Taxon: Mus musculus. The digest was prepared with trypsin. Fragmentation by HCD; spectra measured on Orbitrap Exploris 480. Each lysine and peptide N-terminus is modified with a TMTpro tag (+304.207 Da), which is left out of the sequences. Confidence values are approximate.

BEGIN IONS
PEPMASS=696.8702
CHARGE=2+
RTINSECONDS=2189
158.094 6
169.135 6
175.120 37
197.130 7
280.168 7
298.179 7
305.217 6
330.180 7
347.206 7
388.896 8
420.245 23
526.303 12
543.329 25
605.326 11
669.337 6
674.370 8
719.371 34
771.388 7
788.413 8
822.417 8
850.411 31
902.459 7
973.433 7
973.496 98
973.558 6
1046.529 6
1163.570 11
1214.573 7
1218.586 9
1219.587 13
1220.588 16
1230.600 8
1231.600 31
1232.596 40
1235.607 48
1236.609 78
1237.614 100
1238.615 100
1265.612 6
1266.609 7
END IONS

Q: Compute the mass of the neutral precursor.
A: That works out to 1391.726 Da: (m/z − 1.00728) × 2.

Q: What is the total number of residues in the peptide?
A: It has 10 residues.

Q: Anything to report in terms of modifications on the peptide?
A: No, none.

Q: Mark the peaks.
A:
y1	175.120
y3	347.206
y5	543.329
y6	674.370
y7	788.413
y8	902.459
y9	973.496
b1	420.245
b3	605.326
b4	719.371
b5	850.411
b7	1046.529
y1-NH3	158.094
y3-NH3	330.180
y5-NH3	526.303
y7-NH3	771.388
a5	822.417
int. PVT-H2O	280.168
int. PVT	298.179
whole tag	305.217

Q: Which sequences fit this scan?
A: DANNMPVTAR (secure, 99%)

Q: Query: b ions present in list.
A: b1, b3, b4, b5 and b7.

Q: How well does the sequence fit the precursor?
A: The m/z should be 696.8649 in theory, so the error is +7.6 ppm.

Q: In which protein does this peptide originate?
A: Peroxiredoxin-6 (Prdx6, Q6A0D0), residues 126 to 135.

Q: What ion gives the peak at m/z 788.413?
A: At m/z 788.413 the ion is y7, which denotes the last 7 residues (NMPVTAR), charge 1+.